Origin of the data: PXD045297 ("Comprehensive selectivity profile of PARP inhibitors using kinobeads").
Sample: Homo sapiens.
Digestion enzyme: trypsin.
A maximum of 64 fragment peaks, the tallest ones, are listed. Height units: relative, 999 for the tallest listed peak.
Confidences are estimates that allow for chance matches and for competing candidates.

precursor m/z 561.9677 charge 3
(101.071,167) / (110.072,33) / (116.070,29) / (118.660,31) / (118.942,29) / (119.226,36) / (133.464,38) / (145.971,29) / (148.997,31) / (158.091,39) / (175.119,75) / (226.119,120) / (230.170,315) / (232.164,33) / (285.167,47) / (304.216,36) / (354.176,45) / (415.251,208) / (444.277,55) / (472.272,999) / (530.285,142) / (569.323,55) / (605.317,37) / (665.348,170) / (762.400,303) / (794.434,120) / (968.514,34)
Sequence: [TMT6plex]-GQGPPQQPPQQHR
Estimated probability: 99%
Runners-up: none found
Explained intensity: 83% | Bond coverage: 7 of 12 | Specificity: one end was not made by the enzyme | Order not fixed by the main ion series: G1-Q2, P5-Q6, P9-H12
Ions assigned:
imm Q 101.071
imm H 110.072
y1-NH3 158.091
y1 175.119
internal PQ 226.119
whole tag 230.170
internal PQQ 354.176
b2 415.251
a3 444.277
b3 472.272
b4 569.323
y5 665.348
y6 762.400
b6 794.434